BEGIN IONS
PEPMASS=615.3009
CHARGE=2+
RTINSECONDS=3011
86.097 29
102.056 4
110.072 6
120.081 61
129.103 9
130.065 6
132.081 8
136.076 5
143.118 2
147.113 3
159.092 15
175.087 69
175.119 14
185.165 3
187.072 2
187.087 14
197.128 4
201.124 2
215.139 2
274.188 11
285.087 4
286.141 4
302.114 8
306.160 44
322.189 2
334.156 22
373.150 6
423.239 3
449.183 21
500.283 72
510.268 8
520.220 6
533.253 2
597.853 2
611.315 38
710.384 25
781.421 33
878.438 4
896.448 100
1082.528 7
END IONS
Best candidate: FWDAVTSTFR [near certain]
Theoretical neutral mass: 1228.5877 Da | Mass error: -0.3 ppm | Share of listed intensity explained: 63% | Bond coverage: 9 of 9 | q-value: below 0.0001 | Measured neutral mass: 1228.587 Da | Order not shown by the fragments: none
Matched peaks:
immonium F	120.081
immonium W	159.092
y1	175.119
int(DA)	187.072
int(VT)	201.124
int(DAV)	286.141
int(WD)	302.114
y5(2+)	306.160
y2	322.189
b2	334.156
int(WDA)	373.150
y3	423.239
b3	449.183
y4	510.268
b4	520.220
y9-NH3(2+)	533.253
y5	611.315
y6	710.384
y7	781.421
y8-H2O	878.438
y8	896.448
y9	1082.528

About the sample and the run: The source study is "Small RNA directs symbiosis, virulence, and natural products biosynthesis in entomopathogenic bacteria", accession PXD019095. The biological source of the sample is Photorhabdus laumondii. The study examines how the Hfq-dependent small RNA ArcZ controls specialized metabolite production in entomopathogenic bacteria by base-pairing with the mRNA of the repressor HexA. Label-free proteomics of bacterial cell pellets was used alongside transcriptomics to describe the regulon. Enzyme: trypsin. Note that the instrument was Q Exactive.